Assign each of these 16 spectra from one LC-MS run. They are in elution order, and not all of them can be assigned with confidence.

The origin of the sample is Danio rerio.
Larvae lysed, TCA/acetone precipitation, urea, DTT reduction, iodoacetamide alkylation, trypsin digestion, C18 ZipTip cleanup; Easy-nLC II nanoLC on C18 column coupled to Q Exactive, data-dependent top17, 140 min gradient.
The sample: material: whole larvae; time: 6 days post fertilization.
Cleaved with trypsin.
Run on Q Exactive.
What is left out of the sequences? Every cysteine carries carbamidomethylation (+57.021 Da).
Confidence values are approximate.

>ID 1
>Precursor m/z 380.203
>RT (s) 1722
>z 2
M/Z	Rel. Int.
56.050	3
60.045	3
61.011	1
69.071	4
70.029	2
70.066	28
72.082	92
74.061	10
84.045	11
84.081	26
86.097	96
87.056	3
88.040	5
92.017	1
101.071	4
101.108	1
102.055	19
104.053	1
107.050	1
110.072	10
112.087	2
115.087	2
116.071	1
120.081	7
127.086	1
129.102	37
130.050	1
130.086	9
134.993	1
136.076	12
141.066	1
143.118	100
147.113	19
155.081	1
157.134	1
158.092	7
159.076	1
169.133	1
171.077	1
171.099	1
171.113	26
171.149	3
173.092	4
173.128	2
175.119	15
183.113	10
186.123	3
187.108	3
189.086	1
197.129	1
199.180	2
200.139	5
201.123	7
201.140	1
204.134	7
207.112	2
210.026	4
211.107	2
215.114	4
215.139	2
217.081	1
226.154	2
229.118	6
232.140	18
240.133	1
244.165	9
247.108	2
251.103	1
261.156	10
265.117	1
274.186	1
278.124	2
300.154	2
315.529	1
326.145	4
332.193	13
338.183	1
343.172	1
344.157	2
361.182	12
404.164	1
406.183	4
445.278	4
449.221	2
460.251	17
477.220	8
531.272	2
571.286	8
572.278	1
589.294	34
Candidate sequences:
  GIEQNAK (speculative)
Annotation: {"Imm-E-H2O": 84.045, "Imm-K-NH3": 84.081, "Imm-L/I": 86.097, "Imm-N": 87.056, "Imm-Q": 101.071, "Imm-K": 101.108, "Imm-E": 102.055, "y1-H2O": 129.102, "y1-NH3": 130.086, "a2": 143.118, "y1": 147.113, "b2": 171.113, "y2-H2O": 200.139, "y2-NH3": 201.123, "b3": 300.154, "y3": 332.193, "y4": 460.251, "y5-H2O": 571.286, "y5": 589.294}

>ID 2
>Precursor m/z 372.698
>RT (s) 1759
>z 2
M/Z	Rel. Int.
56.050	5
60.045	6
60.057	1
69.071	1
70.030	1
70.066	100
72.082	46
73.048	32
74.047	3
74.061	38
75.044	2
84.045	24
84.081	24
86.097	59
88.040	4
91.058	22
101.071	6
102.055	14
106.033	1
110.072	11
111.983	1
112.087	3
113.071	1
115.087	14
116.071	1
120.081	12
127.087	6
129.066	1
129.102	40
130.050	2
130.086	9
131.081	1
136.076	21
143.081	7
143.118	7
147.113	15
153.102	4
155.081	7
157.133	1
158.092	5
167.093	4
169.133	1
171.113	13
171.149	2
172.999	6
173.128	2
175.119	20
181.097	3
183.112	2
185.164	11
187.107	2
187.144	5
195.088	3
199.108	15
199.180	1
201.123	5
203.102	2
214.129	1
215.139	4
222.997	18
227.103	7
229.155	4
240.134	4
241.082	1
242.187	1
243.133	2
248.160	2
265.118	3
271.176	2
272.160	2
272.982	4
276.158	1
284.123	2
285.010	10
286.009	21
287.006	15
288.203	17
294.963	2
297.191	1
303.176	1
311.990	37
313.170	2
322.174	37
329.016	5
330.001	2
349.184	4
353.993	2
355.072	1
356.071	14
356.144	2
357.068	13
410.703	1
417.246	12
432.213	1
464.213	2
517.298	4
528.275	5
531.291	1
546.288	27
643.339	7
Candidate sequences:
  TPEAAQK (tentative)
Annotation: {"Imm-P": 70.066, "a1": 74.061, "Imm-E-H2O": 84.045, "Imm-K-NH3": 84.081, "Imm-Q": 101.071, "Imm-E": 102.055, "y1-H2O": 129.102, "y1-NH3": 130.086, "y1": 147.113, "a2": 171.113, "b2-H2O": 181.097, "b2": 199.108, "y6-H2O^2": 313.170, "y6^2": 322.174, "y4": 417.246, "y5-H2O": 528.275, "y5": 546.288, "y6": 643.339}

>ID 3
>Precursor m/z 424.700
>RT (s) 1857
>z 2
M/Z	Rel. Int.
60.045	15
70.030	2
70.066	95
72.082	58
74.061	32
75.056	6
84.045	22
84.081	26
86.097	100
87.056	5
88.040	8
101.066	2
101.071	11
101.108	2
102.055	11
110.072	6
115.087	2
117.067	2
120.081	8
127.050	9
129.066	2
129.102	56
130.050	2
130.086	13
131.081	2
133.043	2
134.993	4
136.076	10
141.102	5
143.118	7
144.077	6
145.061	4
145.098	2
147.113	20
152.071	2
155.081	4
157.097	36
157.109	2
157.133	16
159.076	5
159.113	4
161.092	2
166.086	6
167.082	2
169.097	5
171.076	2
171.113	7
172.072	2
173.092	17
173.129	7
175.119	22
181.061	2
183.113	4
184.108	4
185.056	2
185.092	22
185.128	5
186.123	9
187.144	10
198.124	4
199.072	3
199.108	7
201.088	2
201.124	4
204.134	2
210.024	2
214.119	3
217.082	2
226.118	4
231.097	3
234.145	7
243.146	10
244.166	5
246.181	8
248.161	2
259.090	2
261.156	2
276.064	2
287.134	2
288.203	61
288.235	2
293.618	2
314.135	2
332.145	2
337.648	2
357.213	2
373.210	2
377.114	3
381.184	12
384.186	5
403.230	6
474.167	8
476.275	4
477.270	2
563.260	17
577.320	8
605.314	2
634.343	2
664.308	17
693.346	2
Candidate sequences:
  SPTCDIR (good)
Annotation: {"a1": 60.045, "Imm-P": 70.066, "Imm-T": 74.061, "Imm-L/I": 86.097, "Imm-D": 88.040, "Imm-C(cam)": 133.043, "a2": 157.097, "y1-H2O": 157.109, "b2-H2O": 167.082, "int. PT-CO": 171.113, "y1": 175.119, "b2": 185.092, "int. PT": 199.108, "int. CD": 276.064, "y2": 288.203, "int. TCD": 377.114, "y6^2": 381.184, "y3": 403.230, "int. PTCD": 474.167, "y4": 563.260, "y5": 664.308}

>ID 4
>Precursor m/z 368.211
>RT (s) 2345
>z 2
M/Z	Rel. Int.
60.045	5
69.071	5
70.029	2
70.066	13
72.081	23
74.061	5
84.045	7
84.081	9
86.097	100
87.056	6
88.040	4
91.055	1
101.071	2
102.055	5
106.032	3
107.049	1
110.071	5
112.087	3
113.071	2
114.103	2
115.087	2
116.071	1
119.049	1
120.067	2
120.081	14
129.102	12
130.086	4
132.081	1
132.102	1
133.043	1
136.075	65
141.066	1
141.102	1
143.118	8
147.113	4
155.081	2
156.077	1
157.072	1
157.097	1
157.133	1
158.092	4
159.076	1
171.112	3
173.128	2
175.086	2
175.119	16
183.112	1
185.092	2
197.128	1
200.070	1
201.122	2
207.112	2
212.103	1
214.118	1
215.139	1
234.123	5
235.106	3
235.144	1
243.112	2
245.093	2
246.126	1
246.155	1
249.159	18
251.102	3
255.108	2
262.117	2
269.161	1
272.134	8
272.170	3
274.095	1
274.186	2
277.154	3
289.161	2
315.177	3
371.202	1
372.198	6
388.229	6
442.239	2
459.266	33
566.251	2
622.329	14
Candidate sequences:
  LYAVGGR (fair)
Annotation: {"Imm-V": 72.081, "Imm-L/I": 86.097, "Imm-R-NH3": 112.087, "int. VG-CO": 129.102, "Imm-Y": 136.075, "int. AV-CO": 143.118, "int. VG": 157.097, "y1-NH3": 158.092, "int. AV": 171.112, "y1": 175.119, "int. YA-CO": 207.112, "int. VGG": 214.118, "int. YA": 235.106, "a2": 249.159, "y3-NH3": 272.134, "b2": 277.154, "y3": 289.161, "y4-NH3": 371.202, "y4": 388.229, "y5-NH3": 442.239, "y5": 459.266, "y6": 622.329}

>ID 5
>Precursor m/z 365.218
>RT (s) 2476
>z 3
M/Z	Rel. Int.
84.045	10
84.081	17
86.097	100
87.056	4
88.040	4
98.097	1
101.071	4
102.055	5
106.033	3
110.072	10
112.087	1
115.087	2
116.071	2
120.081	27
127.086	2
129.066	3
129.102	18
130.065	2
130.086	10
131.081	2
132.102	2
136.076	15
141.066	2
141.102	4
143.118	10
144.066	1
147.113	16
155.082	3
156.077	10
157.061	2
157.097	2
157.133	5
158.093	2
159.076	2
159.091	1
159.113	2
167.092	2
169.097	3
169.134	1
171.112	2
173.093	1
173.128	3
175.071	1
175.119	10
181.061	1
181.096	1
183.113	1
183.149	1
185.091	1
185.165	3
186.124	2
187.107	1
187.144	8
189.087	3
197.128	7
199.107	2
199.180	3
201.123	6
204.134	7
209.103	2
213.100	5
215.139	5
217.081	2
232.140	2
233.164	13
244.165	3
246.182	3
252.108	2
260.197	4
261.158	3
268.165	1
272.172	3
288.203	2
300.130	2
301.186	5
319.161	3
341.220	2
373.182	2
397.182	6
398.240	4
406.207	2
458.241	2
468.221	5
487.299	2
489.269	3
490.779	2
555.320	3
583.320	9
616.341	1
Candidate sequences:
  ISERPLPPGK (good)
Annotation: {"Imm-E-H2O": 84.045, "Imm-K-NH3": 84.081, "Imm-L/I": 86.097, "Imm-E": 102.055, "Imm-R-NH3": 112.087, "y1-H2O": 129.102, "y1-NH3": 130.086, "y1": 147.113, "a2": 173.128, "b2-H2O": 183.113, "y2-H2O": 186.124, "y2-NH3": 187.107, "b2": 201.123, "y2": 204.134, "y3": 301.186, "int. SER": 373.182, "y4": 398.240, "y9^2": 490.779, "a5": 555.320, "b5": 583.320}

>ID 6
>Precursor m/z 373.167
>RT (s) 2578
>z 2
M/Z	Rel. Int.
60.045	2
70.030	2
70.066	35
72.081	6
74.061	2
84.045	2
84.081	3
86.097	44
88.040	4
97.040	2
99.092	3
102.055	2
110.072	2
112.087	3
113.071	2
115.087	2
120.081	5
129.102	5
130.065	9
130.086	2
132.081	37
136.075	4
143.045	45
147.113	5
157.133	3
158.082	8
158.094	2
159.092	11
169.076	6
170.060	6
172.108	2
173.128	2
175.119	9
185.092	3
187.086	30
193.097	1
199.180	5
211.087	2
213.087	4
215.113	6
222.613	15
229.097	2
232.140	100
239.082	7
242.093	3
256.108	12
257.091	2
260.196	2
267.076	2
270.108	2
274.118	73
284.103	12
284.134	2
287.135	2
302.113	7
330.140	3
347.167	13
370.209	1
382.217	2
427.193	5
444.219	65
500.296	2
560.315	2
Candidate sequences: no reliable match

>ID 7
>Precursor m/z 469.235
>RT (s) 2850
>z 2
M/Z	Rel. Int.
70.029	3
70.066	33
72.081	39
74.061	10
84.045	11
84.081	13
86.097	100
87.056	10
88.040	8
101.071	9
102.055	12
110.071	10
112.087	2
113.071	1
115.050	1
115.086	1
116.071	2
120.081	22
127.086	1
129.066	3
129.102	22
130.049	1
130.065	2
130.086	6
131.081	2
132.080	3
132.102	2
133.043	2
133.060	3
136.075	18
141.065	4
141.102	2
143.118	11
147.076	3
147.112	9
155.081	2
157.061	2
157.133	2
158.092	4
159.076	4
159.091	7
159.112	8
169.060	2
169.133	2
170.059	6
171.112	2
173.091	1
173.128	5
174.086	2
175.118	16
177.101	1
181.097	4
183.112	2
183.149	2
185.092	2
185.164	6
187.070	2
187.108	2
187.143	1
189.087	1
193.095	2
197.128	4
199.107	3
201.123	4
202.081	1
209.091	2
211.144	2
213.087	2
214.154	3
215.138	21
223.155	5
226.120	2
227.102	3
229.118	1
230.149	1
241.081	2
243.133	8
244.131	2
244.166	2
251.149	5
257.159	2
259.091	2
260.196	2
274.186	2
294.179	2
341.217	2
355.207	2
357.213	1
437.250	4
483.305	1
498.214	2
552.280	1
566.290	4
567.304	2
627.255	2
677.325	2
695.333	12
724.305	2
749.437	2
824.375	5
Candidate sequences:
  LEEEYVR (good)
Annotation: {"Imm-V": 72.081, "Imm-E-H2O": 84.045, "Imm-L/I": 86.097, "Imm-E": 102.055, "Imm-R-NH3": 112.087, "Imm-Y": 136.075, "y1-NH3": 158.092, "y1": 175.118, "a2": 215.138, "b2": 243.133, "y2-NH3": 257.159, "y2": 274.186, "y3": 437.250, "y4": 566.290, "y5-H2O": 677.325, "y5": 695.333, "y6": 824.375}

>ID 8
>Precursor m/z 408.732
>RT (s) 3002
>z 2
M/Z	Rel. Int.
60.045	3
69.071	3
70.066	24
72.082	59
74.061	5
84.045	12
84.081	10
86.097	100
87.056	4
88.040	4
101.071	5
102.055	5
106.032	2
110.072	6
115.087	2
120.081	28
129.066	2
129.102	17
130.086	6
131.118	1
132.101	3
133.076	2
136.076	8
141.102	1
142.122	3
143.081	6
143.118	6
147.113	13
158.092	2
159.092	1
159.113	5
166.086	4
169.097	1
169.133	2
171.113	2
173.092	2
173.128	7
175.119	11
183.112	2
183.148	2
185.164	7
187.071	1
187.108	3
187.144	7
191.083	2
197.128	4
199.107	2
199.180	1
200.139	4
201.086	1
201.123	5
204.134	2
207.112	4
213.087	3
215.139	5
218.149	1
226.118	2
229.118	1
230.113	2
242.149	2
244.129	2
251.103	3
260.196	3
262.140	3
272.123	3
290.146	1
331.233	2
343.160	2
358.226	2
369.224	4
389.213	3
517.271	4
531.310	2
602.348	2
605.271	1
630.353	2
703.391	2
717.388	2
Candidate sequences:
  VSLQVDR (fair)
Annotation: {"Imm-S": 60.045, "Imm-V": 72.082, "Imm-Q-NH3": 84.045, "Imm-L/I": 86.097, "Imm-D": 88.040, "Imm-Q": 101.071, "y1-NH3": 158.092, "a2": 159.113, "b2-H2O": 169.097, "int. SL-CO": 173.128, "y1": 175.119, "int. SL-H2O": 183.112, "b2": 187.108, "int. SL": 201.123, "int. LQ": 242.149, "y2": 290.146, "int. QVD": 343.160, "y3": 389.213, "y4": 517.271, "y5": 630.353, "y6": 717.388}

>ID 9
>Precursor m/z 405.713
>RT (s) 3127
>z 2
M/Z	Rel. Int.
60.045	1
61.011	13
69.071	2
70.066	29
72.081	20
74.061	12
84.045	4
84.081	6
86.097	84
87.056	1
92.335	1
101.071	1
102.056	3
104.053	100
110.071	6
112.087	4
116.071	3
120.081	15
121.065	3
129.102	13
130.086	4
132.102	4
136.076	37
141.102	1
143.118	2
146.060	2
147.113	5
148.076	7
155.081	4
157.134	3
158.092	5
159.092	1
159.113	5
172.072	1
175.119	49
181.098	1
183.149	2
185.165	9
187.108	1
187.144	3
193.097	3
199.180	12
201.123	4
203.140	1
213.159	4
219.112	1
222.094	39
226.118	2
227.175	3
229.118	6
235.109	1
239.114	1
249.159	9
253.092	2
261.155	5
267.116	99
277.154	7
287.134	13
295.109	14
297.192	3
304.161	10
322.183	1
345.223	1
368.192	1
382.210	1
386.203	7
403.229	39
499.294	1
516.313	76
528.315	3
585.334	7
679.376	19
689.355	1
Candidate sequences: unknown

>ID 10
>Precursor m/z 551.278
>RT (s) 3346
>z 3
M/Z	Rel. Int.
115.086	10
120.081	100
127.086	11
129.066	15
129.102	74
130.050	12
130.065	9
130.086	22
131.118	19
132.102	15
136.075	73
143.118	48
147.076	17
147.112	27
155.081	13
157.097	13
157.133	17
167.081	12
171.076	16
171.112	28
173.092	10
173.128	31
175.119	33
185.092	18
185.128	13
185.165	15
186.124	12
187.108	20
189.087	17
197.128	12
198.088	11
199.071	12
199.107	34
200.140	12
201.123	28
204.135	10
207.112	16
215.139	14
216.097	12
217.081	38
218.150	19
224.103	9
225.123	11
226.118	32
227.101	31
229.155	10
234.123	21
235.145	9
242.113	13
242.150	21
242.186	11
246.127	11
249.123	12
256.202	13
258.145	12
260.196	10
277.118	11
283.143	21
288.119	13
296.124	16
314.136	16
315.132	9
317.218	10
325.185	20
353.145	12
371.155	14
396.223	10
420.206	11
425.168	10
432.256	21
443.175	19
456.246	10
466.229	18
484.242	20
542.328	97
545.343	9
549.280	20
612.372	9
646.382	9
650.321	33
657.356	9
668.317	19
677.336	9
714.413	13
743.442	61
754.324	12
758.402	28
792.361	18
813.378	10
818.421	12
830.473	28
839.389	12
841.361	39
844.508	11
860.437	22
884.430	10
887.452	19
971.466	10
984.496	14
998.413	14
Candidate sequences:
  IGPSEPSPETDPQVAK (firm)
Annotation: {"y1-H2O": 129.102, "y1-NH3": 130.086, "a2": 143.118, "y1": 147.112, "b2": 171.112, "y2-H2O": 200.140, "y2-NH3": 201.123, "y2": 218.150, "int. GPS-H2O": 224.103, "int. GPS": 242.113, "int. PSE-H2O": 296.124, "int. PSE": 314.136, "y3": 317.218, "int. PQV": 325.185, "int. GPSE": 371.155, "int. PQVA": 396.223, "int. PETD": 443.175, "a5": 456.246, "b5-H2O": 466.229, "b5": 484.242, "y5": 542.328, "y6": 657.356, "b7": 668.317, "y7": 758.402, "y8": 887.452, "y9": 984.496}

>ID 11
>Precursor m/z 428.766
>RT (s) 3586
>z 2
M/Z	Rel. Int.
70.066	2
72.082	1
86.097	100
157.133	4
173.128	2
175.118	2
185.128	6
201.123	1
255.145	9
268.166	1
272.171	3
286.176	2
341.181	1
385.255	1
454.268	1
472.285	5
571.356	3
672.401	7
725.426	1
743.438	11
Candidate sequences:
  LSGLTLPR (good)
Annotation: {"Imm-P": 70.066, "Imm-L/I": 86.097, "a2": 173.128, "y1": 175.118, "b2": 201.123, "y2-NH3": 255.145, "y2": 272.171, "y3": 385.255, "b5-H2O": 454.268, "y7-H2O": 725.426, "y7": 743.438}

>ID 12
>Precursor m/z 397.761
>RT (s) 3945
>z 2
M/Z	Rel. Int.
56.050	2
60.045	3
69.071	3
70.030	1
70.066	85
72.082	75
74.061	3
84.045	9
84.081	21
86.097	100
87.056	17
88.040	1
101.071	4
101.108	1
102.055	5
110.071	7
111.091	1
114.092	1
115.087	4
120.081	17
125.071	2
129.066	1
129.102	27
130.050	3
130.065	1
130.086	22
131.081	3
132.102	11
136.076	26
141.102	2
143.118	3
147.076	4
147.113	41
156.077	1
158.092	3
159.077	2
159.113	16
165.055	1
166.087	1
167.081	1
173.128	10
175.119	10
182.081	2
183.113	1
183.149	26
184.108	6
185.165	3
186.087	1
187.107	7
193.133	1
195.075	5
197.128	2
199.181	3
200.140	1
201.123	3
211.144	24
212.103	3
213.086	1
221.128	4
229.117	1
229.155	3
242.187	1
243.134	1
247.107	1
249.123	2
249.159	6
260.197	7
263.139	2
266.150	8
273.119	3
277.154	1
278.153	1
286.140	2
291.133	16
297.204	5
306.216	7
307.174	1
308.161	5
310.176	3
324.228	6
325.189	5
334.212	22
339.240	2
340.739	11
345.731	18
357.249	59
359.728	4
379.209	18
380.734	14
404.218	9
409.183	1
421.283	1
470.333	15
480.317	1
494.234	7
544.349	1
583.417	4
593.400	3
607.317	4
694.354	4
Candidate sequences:
  NPIIPLK (good)
Annotation: {"Imm-P": 70.066, "Imm-K-NH3": 84.081, "Imm-L/I": 86.097, "a1": 87.056, "Imm-K": 101.108, "y1-H2O": 129.102, "y1-NH3": 130.086, "y1": 147.113, "int. PI-CO": 183.149, "a2": 184.108, "b2-NH3": 195.075, "int. PI": 211.144, "b2": 212.103, "y2-H2O": 242.187, "y2": 260.197, "b3-H2O": 307.174, "b3-NH3": 308.161, "int. PII": 324.228, "b3": 325.189, "y3-H2O": 339.240, "y6^2": 340.739, "y3": 357.249, "int. PIIP": 421.283, "y4": 470.333, "y5": 583.417}

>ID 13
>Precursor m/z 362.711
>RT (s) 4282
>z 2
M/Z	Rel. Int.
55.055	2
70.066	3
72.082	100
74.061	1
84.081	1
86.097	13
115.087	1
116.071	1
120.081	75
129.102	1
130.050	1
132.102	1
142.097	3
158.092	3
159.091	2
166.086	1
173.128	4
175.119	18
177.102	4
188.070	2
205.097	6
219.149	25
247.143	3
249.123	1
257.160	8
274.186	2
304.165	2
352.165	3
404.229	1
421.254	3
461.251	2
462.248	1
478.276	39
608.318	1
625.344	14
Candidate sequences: none found

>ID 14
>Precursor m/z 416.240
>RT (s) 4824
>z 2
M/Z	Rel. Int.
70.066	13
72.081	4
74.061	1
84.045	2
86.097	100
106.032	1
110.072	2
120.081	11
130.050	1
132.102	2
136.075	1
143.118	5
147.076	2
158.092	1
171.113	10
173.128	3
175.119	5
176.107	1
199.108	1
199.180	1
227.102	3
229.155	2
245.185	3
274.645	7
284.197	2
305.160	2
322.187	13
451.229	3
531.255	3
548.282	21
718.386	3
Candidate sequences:
  IGPELFR (tentative)
Annotation: {"Imm-P": 70.066, "Imm-E-H2O": 84.045, "Imm-L/I": 86.097, "Imm-F": 120.081, "a2": 143.118, "y1-NH3": 158.092, "b2": 171.113, "y1": 175.119, "int. PE-CO": 199.108, "int. PE": 227.102, "y2-NH3": 305.160, "y2": 322.187, "y6": 718.386}

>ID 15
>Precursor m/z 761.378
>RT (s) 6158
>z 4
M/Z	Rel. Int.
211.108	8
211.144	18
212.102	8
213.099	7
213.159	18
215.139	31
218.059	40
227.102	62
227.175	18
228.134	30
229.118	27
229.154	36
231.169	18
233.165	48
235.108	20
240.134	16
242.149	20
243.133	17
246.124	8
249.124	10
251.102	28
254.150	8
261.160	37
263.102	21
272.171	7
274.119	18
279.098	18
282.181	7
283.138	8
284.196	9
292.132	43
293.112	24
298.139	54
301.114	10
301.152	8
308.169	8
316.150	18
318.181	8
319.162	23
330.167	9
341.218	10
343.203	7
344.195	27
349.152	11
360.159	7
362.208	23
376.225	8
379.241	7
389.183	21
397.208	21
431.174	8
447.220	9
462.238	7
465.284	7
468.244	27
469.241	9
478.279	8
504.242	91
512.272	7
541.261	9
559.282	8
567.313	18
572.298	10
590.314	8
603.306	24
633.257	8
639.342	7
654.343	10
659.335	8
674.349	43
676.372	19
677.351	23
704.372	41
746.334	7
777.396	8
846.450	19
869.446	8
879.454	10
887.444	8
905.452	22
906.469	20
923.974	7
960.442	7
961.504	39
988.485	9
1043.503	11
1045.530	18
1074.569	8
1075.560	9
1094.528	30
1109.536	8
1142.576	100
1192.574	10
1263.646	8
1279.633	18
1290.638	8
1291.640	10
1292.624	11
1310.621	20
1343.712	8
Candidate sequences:
  LFTLDSLDYEPEAVAVHPGGGTVAVGGADGK (good)
Annotation: {"int. PGG": 212.102, "int. AVG": 228.134, "a2": 233.165, "int. AVA": 242.149, "b2": 261.160, "int. PEA": 298.139, "int. GGAD": 301.114, "y3-H2O": 301.152, "int. AVH": 308.169, "int. LDS": 316.150, "y3": 319.162, "int. TLD": 330.167, "int. AVAV": 341.218, "b3-H2O": 344.195, "b3": 362.208, "int. PEAV": 397.208, "int. DSLD": 431.174, "y5": 447.220, "int. PEAVA": 468.244, "int. PGGGTV": 469.241, "y6": 504.242, "int. PEAVAV": 567.313, "b5": 590.314, "y7": 603.306, "b6-H2O": 659.335, "y8": 674.349, "b6": 677.351, "b8-H2O": 887.444, "b8": 905.452, "y13": 1045.530, "y14": 1142.576, "y15": 1279.633}

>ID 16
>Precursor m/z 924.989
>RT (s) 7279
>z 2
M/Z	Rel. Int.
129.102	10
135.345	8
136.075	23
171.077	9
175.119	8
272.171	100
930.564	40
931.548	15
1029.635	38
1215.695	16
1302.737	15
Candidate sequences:
  ETTSQSWVELSSLIIR (good)
Annotation: {"y1": 175.119, "y8": 930.564, "y9": 1029.635, "y10": 1215.695, "y11": 1302.737}